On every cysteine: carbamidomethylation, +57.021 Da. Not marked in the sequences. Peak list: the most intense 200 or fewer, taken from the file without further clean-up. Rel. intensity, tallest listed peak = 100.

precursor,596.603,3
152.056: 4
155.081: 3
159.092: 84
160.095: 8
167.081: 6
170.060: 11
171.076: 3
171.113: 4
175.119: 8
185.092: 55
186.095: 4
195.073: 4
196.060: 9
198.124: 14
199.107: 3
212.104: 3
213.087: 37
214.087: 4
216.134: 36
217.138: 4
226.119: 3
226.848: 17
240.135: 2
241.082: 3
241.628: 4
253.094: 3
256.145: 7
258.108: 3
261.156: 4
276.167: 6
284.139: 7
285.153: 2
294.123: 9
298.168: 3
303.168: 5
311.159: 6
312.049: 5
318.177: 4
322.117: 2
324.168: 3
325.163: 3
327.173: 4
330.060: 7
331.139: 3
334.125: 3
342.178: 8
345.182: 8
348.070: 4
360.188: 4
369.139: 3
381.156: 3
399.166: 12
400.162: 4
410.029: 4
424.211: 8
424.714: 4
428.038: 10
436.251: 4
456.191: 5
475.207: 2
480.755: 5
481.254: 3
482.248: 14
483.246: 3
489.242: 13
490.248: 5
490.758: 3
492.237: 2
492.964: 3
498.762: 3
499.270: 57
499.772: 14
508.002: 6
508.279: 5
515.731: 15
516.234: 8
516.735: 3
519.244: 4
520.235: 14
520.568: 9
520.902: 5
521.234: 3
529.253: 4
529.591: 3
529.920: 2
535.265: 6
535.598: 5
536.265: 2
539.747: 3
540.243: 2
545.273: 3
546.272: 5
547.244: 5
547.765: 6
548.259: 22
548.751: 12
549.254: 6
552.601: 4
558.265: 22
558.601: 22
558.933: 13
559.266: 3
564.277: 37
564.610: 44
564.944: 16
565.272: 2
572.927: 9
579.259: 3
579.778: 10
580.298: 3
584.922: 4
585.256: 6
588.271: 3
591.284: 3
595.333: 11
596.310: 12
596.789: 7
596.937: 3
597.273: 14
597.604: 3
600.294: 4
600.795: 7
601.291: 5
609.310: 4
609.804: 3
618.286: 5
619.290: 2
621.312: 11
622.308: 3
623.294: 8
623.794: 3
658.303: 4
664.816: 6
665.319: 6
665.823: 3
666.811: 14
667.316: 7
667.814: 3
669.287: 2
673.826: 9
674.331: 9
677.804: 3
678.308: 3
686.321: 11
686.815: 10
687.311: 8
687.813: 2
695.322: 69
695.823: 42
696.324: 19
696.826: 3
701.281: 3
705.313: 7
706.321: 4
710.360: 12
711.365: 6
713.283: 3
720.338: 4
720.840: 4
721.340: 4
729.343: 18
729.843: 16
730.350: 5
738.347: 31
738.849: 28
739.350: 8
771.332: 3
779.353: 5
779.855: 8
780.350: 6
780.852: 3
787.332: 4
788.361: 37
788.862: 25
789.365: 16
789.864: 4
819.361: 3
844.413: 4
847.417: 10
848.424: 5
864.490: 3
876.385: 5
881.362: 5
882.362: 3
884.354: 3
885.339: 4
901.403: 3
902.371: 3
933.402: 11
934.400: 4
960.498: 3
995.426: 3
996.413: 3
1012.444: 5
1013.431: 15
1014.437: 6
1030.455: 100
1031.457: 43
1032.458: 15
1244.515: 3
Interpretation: DPWGSSKPGGNSEGNGNK - 0.99
Modifications: none
Formula: C73H110N24O29
Calculated mass: 1786.7871 Da
Cleavages seen: 15 of 17
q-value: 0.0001
Species: Escherichia coli
Order not shown by the fragments: G14-N15, N17-K18
Assignments: y2 261.156, y3 318.177, y5 489.242, y6 618.286, y7 705.313, y8 819.361, y9 876.385, y10 933.402, y11 1030.455, y11++ 515.731, y12++ 579.778, y13++ 623.294, y14++ 666.811, y15++ 695.322, y16++ 788.361, y17+++ 558.265, b2 213.087, b3 399.166, b4 456.191, y11-H2O 1012.444, y11-NH3 1013.431, y14-NH3++ 658.303, y15-H2O++ 686.321, y16-H2O++ 779.353, y16-NH3++ 779.855, b3-H2O 381.156, a2 185.092, internal PG 155.081, internal SK-H2O 198.124, internal PGG 212.104, internal SK 216.134, internal PW-CO 256.145, internal PW 284.139, internal SSK 303.168, internal WGS 331.139, internal GSSK 360.188, immonium W 159.092, immonium W 13C 160.095, a2 13C 186.095, internal SK 13C 217.138, y5 13C 490.248, y11++ 13C 516.234, y11++ 13C2 516.735, y17+++ 13C 558.601, y17+++ 13C2 558.933, y17+++ 13C3 559.266, y6 13C 619.290, y13++ 13C 623.794, y14++ 13C 667.316, y14++ 13C2 667.814, y15++ 13C 695.823, y15++ 13C2 696.324, y15++ 13C3 696.826, y7 13C 706.321, y16-NH3++ 13C 780.350, y16-NH3++ 13C2 780.852, y16++ 13C 788.862, y16++ 13C2 789.365, y16++ 13C3 789.864, y10 13C 934.400, y11-NH3 13C 1014.437, y11 13C 1031.457, y11 13C2 1032.458

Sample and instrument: Source organism: Escherichia coli. Recorded for this sample: material: cells. Proteolytic enzyme: trypsin. Fragmentation = HCD.